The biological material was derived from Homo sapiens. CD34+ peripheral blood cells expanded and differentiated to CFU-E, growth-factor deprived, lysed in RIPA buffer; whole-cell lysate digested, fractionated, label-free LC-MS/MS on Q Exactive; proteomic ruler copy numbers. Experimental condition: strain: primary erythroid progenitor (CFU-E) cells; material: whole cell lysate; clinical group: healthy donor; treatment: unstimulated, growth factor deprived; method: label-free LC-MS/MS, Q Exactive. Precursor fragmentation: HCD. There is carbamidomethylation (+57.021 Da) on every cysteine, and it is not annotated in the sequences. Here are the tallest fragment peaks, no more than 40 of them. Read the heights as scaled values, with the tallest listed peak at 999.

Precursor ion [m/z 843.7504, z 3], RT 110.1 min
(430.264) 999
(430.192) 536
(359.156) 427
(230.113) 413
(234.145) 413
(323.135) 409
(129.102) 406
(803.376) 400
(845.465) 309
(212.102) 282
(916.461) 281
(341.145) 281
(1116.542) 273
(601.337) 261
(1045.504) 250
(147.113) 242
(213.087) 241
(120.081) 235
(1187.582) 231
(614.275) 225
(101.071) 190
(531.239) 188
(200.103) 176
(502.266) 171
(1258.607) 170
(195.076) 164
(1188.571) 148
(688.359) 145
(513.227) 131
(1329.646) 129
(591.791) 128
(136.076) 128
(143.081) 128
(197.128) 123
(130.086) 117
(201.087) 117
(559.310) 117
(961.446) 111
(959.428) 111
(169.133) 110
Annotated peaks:
mz,ion
430.264,y4
430.192,b4
359.156,b3
230.113,internal TQ
234.145,y2
129.102,y1-H2O
803.376,y7
212.102,internal TQ-H2O
916.461,y8
341.145,b3-H2O
1116.542,y10
1045.504,y9
147.113,y1
213.087,b2-H2O
1187.582,y11
614.275,b6-H2O
101.071,Imm-Q
531.239,b5
200.103,internal QA
1258.607,y12
688.359,y6
513.227,b5-H2O
1329.646,y13
143.081,internal AA
197.128,internal PV
130.086,y1-NH3
201.087,internal AE
559.310,y5
169.133,internal PV-CO
Plausible peptides:
  [Acetyl]-STQATTQQAQLAAAAEIDEEPVSK - very high, 99%
Calculated mass: 2528.2242 Da | Precursor error: +2.0 ppm | From protein: Nascent polypeptide-associated complex subunit alpha (NACA, Q13765) | Protein positions: 43-66 | Precursor neutral mass: 2528.229 Da | Order not shown by the fragments: S1-Q3, T6-L11, P21-V22